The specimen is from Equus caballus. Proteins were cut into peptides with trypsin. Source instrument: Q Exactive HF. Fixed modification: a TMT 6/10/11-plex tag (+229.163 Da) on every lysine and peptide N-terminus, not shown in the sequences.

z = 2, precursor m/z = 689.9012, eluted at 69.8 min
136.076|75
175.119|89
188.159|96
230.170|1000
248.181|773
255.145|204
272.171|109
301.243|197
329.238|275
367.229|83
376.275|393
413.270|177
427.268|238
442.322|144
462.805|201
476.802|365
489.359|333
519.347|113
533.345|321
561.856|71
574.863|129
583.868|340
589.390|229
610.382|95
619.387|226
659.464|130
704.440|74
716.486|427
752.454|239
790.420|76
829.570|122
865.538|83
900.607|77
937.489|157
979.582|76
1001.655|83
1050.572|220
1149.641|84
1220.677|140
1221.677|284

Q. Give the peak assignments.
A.
mz,ion
175.119,y1
272.171,y2
790.420,y6
937.489,y7
1050.572,y8
329.238,b1
442.322,b2
589.390,b3
752.454,b4
865.538,b5
979.582,b6
255.145,y2-NH3
301.243,a1
136.076,Imm-Y
230.170,whole tag

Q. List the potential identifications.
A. VIFYINQPR (confidence 99%)